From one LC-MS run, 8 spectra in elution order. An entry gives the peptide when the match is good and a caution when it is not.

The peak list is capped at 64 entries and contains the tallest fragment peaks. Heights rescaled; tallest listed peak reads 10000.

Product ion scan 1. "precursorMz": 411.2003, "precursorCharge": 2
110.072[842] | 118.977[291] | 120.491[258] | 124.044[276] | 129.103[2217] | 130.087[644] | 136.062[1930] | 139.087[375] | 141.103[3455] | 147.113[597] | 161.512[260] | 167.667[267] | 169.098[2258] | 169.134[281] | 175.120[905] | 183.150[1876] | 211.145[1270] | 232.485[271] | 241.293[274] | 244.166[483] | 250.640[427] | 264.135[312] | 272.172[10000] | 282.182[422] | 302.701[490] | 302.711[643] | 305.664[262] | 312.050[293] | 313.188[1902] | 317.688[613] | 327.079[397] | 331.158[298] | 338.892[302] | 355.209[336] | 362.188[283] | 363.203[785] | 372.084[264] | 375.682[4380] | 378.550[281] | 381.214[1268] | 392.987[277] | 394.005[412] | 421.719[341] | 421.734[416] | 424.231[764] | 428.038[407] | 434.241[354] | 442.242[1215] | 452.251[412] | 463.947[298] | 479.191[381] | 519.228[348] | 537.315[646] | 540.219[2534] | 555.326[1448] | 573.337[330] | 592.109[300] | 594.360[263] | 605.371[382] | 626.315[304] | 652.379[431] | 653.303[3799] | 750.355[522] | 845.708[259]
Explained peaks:
- a2, 141.103
- b2, 169.098
- y1, 175.120
- PL-CO internal, 183.150
- PL internal, 211.145
- y2, 272.172
- b3, 282.182
- y3-H3PO4, 355.209
- y6²⁺, 375.682
- y4-H3PO4, 442.242
- b5-H3PO4, 452.251
- PLST(+79.97) internal, 479.191
- y4, 540.219
- y5-H3PO4, 555.326
- y6-H3PO4, 652.379
- y5, 653.303
- y6, 750.355
Possible sequences:
#1 APLST(+79.97)PR, probability 85%
#2 APLS(+79.97)TPR, probability 10%
Matched intensity: 60%

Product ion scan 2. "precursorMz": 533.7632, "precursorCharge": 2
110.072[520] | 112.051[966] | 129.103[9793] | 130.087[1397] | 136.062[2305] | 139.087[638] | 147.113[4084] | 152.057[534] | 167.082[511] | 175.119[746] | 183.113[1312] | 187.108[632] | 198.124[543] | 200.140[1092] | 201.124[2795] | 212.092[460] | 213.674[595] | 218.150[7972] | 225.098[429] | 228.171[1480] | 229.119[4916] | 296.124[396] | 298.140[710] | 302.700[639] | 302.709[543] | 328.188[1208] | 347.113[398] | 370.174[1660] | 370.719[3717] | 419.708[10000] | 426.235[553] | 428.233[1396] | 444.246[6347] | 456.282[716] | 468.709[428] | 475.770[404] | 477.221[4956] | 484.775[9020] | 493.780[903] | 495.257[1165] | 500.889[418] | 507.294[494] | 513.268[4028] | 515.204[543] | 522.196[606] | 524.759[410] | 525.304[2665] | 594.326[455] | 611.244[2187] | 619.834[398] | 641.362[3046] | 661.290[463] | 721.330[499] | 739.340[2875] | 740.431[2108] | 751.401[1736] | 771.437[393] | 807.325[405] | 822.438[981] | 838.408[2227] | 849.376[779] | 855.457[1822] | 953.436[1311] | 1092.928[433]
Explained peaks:
- y1-H2O, 129.103
- y1-NH3, 130.087
- y1, 147.113
- y2-H2O, 200.140
- a2, 201.124
- y2, 218.150
- VK internal, 228.171
- b2, 229.119
- b3, 328.188
- y6²⁺, 370.174
- y7-H3PO4²⁺, 370.719
- y7²⁺, 419.708
- b4, 456.282
- precursor-H3PO4²⁺, 484.775
- y5-H3PO4, 513.268
- KES(+79.97)P internal, 522.196
- precursor-H2O²⁺, 524.759
- y5, 611.244
- y6-H3PO4, 641.362
- y6-H2O, 721.330
- y6, 739.340
- y7-H3PO4, 740.431
- b7-H3PO4, 751.401
- b8-H3PO4, 822.438
- y7, 838.408
- b7, 849.376
Possible sequences:
#1 VEVKES(+79.97)PAK, probability 75%

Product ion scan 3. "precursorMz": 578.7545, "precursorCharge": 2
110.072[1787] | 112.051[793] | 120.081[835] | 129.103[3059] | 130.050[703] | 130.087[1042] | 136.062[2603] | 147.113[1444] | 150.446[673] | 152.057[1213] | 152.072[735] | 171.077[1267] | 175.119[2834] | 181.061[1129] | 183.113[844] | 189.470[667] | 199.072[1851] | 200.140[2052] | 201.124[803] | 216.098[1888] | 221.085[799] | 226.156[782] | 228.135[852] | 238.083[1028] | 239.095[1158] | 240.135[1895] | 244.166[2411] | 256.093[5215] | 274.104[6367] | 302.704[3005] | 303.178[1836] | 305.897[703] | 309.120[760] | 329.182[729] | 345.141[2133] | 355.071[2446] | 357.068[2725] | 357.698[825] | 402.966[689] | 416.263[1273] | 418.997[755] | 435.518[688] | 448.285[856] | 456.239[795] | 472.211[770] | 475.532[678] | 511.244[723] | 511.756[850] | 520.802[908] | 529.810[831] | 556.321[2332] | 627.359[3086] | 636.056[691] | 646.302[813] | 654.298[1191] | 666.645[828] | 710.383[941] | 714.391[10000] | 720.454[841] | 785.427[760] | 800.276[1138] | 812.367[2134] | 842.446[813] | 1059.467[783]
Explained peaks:
- b1, 130.050
- y1, 175.119
- b2-H2O, 199.072
- SGA internal, 216.098
- b3-H2O, 256.093
- b3, 274.104
- y2, 303.178
- b4, 345.141
- y7-H3PO4²⁺, 357.698
- y3, 416.263
- y5-H3PO4, 556.321
- y6-H3PO4, 627.359
- y5, 654.298
- y7-H3PO4, 714.391
- y8-H3PO4, 785.427
- y7, 812.367
- y9-H3PO4, 842.446
Possible sequences:
#1 (+42.01)-SSGASAS(+79.97)ALQR, probability 99%
Matched intensity: 45%

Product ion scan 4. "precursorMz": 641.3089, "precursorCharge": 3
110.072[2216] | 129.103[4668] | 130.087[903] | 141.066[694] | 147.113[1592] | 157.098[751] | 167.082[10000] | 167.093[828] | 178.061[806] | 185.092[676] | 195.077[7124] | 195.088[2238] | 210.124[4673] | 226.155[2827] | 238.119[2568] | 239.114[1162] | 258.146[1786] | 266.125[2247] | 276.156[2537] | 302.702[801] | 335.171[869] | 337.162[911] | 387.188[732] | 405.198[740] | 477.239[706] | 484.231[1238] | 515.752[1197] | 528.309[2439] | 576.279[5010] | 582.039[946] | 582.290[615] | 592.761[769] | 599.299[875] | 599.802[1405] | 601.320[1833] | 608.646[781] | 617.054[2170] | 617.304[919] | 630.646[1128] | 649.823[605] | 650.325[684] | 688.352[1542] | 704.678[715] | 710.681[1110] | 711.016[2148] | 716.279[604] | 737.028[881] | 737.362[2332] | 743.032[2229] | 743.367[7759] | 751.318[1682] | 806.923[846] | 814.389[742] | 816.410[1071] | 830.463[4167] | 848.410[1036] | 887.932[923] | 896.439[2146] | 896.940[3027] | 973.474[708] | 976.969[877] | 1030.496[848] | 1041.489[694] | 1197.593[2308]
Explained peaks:
- immonium H, 110.072
- y1-H2O, 129.103
- y1-NH3, 130.087
- y1, 147.113
- a2, 167.093
- b2, 195.088
- b3, 266.125
- b4, 337.162
- b5, 484.231
- y10²⁺, 528.309
- precursor-H3PO4³⁺, 608.646
- y8, 830.463
Possible sequences:
#1 GHAAFTS(+79.97)DPKPTIEVSGK, probability 60%
#2 GHAAFT(+79.97)SDPKPTIEVSGK, probability 30%

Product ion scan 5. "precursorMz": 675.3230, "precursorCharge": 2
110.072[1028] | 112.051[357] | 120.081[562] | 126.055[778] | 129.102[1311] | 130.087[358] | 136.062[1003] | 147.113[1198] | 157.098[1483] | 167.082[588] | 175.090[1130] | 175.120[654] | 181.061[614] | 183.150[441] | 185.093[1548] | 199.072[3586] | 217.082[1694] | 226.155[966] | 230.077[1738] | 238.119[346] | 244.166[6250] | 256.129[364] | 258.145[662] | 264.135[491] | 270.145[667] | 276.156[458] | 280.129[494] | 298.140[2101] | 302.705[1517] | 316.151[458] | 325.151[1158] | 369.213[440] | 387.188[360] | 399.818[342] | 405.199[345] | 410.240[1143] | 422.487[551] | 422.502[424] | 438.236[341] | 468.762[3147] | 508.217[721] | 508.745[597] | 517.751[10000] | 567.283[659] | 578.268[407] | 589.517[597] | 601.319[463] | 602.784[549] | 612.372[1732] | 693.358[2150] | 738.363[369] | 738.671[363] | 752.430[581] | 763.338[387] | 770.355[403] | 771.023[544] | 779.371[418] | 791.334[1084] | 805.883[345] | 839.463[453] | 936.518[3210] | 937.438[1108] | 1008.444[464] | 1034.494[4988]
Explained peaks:
- y1-H2O, 129.102
- y1-NH3, 130.087
- y1, 147.113
- PS-CO internal, 157.098
- PS-H2O internal, 167.082
- PS internal, 185.093
- b2-H2O, 199.072
- b2, 217.082
- y2-H2O, 226.155
- PSA-H2O internal, 238.119
- y2, 244.166
- PSA internal, 256.129
- b3-H2O, 298.140
- b3, 316.151
- PTGI internal, 369.213
- y10-H3PO4²⁺, 468.762
- y10-H2O²⁺, 508.745
- y10²⁺, 517.751
- y11²⁺, 567.283
- y6, 612.372
- y8-H3PO4, 752.430
- y7, 779.371
- y9-H3PO4, 839.463
- y10-H3PO4, 936.518
- y9, 937.438
- y10, 1034.494
Possible sequences:
#1 ESVPSAS(+79.97)PTGIPK, probability 98%
Matched intensity: 66%

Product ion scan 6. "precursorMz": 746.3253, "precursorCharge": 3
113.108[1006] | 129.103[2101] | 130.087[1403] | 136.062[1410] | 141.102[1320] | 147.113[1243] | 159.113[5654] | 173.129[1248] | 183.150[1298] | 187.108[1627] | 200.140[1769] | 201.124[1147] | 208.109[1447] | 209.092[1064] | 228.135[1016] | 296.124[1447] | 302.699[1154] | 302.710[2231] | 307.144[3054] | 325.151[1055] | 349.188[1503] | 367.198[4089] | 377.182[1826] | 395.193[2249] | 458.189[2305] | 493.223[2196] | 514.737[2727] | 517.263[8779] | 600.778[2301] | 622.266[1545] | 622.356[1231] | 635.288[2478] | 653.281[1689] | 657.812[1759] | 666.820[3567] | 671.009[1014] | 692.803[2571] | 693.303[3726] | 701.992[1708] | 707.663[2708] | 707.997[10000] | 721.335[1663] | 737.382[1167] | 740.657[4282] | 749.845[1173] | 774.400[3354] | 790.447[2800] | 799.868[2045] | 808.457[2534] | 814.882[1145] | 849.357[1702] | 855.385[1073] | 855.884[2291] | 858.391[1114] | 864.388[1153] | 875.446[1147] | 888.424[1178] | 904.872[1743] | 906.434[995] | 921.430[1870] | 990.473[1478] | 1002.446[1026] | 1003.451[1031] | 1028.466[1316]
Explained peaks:
- y1-H2O, 129.103
- y1-NH3, 130.087
- y1, 147.113
- b2-H2O, 208.109
- b2-NH3, 209.092
- b3-NH3, 296.124
- y2, 307.144
- b4-NH3, 395.193
- y3, 493.223
- y10²⁺, 600.778
- y4, 622.266
- y11-H3PO4²⁺, 635.288
- y12-H3PO4²⁺, 692.803
- y12-H3PO4²⁺ 13C, 693.303
- y5, 721.335
- b7-H2O, 737.382
- precursor-NH3³⁺, 740.657
- y14-H3PO4²⁺, 799.868
- y6, 858.391
- y15-H3PO4²⁺, 864.388
- y15-NH3²⁺, 904.872
- y8, 1002.446
- y8 13C, 1003.451
Possible sequences:
#1 QPSVETLDS(+79.97)PTGSHVEWC(+57.02)K, probability 98%
Matched intensity: 33%

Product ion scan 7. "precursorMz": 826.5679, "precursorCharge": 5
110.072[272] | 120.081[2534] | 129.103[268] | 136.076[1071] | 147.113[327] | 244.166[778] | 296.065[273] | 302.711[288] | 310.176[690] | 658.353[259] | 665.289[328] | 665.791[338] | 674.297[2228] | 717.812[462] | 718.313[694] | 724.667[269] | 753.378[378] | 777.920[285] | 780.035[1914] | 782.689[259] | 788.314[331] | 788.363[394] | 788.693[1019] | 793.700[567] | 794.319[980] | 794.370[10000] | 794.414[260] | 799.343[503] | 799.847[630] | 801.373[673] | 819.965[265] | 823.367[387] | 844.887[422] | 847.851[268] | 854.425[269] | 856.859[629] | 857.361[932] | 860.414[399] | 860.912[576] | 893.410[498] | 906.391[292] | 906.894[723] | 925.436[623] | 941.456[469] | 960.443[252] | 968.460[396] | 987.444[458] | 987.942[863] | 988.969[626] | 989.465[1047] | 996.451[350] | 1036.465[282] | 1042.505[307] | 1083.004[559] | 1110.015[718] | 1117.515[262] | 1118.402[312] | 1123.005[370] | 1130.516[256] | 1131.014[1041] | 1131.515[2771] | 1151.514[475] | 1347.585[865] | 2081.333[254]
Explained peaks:
- immonium H, 110.072
- y1-H2O, 129.103
- immonium Y, 136.076
- y1, 147.113
- b2, 296.065
- y6, 658.353
- y12-H2O²⁺, 665.289
- y12-H2O²⁺ 13C, 665.791
- y12²⁺, 674.297
- y13²⁺, 717.812
- y13²⁺ 13C, 718.313
- y14²⁺, 799.343
- y14²⁺ 13C, 799.847
- y15-H2O²⁺, 847.851
- y15²⁺, 856.859
- y15²⁺ 13C, 857.361
- y16²⁺, 906.391
- b27³⁺, 960.443
- b19-NH3²⁺, 987.444
- b19-NH3²⁺ 13C, 987.942
- y12, 1347.585
Possible sequences:
#1 QS(+79.97)PDHPTVGAGVLHITENGPTEVDYSPSDM(+15.99)QDSSLSHK, probability 50%

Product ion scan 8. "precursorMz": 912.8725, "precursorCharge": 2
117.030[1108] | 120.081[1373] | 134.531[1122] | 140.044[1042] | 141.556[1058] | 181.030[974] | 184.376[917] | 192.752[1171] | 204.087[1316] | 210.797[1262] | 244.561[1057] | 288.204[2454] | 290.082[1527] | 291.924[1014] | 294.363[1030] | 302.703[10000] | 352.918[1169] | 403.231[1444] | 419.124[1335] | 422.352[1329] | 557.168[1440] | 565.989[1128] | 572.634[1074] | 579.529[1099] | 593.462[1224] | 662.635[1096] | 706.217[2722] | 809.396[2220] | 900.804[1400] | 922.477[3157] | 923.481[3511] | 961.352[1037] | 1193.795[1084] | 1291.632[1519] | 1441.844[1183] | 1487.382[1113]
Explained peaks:
- y2, 288.204
- b2, 290.082
- y3, 403.231
- b3, 419.124
- b6-H3PO4, 706.217
- y6, 809.396
- y7, 922.477
- y7 13C, 923.481
Possible sequences:
#1 (+42.01)-SC(+57.02)ESS(+79.97)MVLGYWDIR, probability 70%
#2 (+42.01)-SC(+57.02)ES(+79.97)SMVLGYWDIR, probability 30%

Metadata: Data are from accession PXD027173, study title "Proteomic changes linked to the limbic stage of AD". Organism of origin: Homo sapiens. Postmortem brain regions affected in the limbic stage of Alzheimer's disease (Braak III-IV) were compared with control brains by global proteomics, acetylation stoichiometry and phosphoproteomics. The regions are total hippocampus, CA1, entorhinal cortex and perirhinal cortex. Only 7 runs are deposited here, all from Alzheimer's disease tissue, mostly phosphoproteome runs. Sample details: material: brain tissue, hippocampal formation; clinical group: Alzheimer's disease (Braak stage III-IV); extract: Fe(III)-IMAC phosphopeptide enrichment. The sample was digested using trypsin. How were the spectra acquired? On Q Exactive HF, using HCD.